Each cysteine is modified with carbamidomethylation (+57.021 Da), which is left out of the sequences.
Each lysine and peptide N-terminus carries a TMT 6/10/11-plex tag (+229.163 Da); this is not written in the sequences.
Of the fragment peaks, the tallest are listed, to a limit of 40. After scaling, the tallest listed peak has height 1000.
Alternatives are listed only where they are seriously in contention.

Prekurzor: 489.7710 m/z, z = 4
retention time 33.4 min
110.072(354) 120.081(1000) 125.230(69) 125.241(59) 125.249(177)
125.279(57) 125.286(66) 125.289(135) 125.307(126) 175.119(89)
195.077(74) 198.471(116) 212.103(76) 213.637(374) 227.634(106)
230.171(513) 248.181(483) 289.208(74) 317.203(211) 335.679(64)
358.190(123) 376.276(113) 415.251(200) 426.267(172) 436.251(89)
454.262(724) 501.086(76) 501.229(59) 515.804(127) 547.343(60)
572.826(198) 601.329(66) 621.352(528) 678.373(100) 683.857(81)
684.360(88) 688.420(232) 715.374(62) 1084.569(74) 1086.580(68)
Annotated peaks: y4 at 688.420, y6^2 at 515.804, y7^2 at 572.826, y8^2 at 621.352, y9^2 at 678.373, b1 at 317.203, b2 at 454.262, b2^2 at 227.634, b3 at 601.329, b4 at 715.374, b4^2 at 358.190, b2-H2O at 436.251, a1 at 289.208, a2 at 426.267, int NP at 212.103, immonium H at 110.072, immonium F at 120.081, tag ion at 230.171
Shortlist:
* SHFNPNWRPSKQ, confident
Mods: only the fixed ones | Elemental formula: C83[13C]8H136N24[15N]2O22 | Mass error: +0.9 ppm | Share of listed intensity explained: 64% | Bond coverage: 7 of 11 | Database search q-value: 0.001 | Source protein: Homogentisate 1,2-dioxygenase (hgd, A0A8C5CBV2) | Protein positions: 467-478 | Taxon: Gadus morhua | Measured neutral mass: 1955.055 Da | Order not shown by the fragments: W7-R8, P9-Q12

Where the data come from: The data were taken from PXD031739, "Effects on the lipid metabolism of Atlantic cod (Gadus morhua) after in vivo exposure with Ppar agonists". Organism of origin: Gadus morhua. Recorded for this sample: material: liver. The protease here was trypsin. The peptide ions were fragmented by HCD; the mass spectrometer was Q Exactive.